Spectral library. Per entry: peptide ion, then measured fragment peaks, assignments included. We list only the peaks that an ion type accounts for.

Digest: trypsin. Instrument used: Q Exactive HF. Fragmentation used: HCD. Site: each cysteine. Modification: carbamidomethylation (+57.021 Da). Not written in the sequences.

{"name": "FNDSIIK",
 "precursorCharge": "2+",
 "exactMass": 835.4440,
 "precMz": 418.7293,
 "ms2": {"120.081": [100, "imm(F)"], "129.102": [7, "y1-H2O"], "130.086": [9, "y1-NH3"], "147.113": [16, "y1"], "173.128": [2, "SI-CO internal"], "201.123": [1, "SI internal"], "230.077": [4, "ND internal"], "234.123": [1, "a2"], "245.092": [4, "b2-NH3"], "260.197": [10, "y2"], "262.118": [3, "b2"], "298.140": [3, "DSI-H2O internal"], "299.098": [5, "NDS-H2O internal"], "316.151": [3, "DSI internal"], "317.109": [3, "NDS internal"], "373.280": [1, "y3"], "430.191": [2, "NDSI internal"], "460.313": [4, "y4"], "575.341": [6, "y5"], "672.354": [5, "y6-NH3"], "689.383": [11, "y6"]}}
Assignment confidence: 99%